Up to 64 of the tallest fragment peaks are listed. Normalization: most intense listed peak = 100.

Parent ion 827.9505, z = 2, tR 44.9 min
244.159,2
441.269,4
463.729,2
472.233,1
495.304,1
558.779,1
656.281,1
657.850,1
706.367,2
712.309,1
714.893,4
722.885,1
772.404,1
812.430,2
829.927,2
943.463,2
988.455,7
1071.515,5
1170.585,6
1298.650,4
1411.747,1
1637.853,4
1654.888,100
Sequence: RLPQESTMQVQLPK - very strong
Theoretical neutral mass: 1653.8872 Da; Precursor mass error: -0.5 ppm; Intensity explained: 81%; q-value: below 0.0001; Measured neutral mass: 1653.886 Da; Order taken from the database: R1-Q4, E5-T7, P13-K14
Fragment matches: 1654.888 = p, 1170.585 = b10, 1071.515 = b9, 1298.650 = b11, 943.463 = b8, 812.430 = b7, 463.729 = b8-NH3(2+), 706.367 = b12(2+), 1411.747 = b12, 472.233 = b8(2+), 495.304 = b4

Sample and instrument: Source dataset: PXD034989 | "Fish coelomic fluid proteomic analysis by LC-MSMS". Peptides were generated by digestion with trypsin. Acquisition instrument: timsTOF Pro.